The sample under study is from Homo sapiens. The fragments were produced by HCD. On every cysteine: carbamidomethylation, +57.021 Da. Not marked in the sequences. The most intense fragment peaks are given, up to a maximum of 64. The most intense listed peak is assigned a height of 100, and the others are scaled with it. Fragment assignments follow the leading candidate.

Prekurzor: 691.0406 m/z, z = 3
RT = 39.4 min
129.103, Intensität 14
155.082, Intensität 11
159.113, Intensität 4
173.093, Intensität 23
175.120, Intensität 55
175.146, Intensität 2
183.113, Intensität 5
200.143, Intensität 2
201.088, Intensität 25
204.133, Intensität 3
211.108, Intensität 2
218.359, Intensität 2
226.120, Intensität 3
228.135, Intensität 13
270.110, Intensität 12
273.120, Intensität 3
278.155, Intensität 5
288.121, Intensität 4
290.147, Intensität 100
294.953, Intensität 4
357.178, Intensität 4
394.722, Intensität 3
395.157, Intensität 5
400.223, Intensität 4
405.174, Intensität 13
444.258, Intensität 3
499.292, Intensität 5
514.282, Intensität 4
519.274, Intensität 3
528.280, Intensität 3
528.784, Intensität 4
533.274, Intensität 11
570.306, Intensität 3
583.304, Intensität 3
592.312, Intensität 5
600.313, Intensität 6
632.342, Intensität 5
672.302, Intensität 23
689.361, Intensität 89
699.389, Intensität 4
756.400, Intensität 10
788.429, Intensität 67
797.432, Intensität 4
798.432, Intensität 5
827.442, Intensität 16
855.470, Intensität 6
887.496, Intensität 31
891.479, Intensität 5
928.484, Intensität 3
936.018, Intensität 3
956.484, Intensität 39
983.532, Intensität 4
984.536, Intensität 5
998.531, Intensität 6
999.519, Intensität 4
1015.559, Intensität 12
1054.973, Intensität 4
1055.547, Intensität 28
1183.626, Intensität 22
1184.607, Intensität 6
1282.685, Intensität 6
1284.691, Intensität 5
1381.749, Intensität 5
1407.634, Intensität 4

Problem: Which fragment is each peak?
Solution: y1 = 175.120, internal VQ = 228.135, y2-NH3 = 273.120, y2 = 290.147, internal VQE = 357.178, y7 2+ = 394.722, internal GVKD = 400.223, y3 = 405.174, y8 2+ = 444.258, b9 2+ = 528.784, y4 = 533.274, b5-H2O = 583.304, y5 = 632.342, y6 = 689.361, y7 = 788.429, y8 = 887.496, b16 2+ = 891.479, y9-NH3 = 998.531, y9 = 1015.559, b10 = 1184.607

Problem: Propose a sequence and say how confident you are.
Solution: HTHPKVQEVQVVGVKDDR
Probability: 99%